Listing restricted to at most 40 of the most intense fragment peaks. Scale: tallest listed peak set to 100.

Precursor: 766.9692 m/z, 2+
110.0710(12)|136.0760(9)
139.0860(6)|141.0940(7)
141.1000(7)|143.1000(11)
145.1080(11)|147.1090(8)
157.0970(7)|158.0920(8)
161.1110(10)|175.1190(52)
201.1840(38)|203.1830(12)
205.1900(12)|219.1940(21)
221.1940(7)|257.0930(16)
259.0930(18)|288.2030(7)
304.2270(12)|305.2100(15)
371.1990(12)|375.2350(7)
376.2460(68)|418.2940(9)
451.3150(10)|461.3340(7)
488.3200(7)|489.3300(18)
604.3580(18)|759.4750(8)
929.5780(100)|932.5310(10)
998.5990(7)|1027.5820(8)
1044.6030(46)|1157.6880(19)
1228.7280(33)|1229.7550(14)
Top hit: (itraq8)-ALN(deam)GLTGILSIR
Confidence: 0.99
Modifications: an iTRAQ 8-plex tag on the N-terminus and deamidation on N3
Formula: C61[13C]7H121N18[15N]O20
Intensity explained: 56%
Cleavages seen: 9 of 11
Species: Phaeodactylum tricornutum
Observed mass: 1531.924 Da
Identified fragments: 929.5780 y9, 376.2460 b1, 175.1190 y1, 1044.6030 y10, 1157.6880 y11, 604.3580 b3, 489.3300 b2, 305.2100 intact tag, 932.5310 b7, 759.4750 y7, 1027.5820 y10-17, 158.0920 y1-17, 461.3340 a2, 288.2030 y2, 488.3200 y4, 375.2350 y3

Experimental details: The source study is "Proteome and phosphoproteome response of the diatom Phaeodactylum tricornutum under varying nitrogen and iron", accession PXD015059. The biological material was derived from Phaeodactylum tricornutum. The sample: material: cells. Protein digestion was performed with trypsin. Spectrometer: LTQ Orbitrap Velos.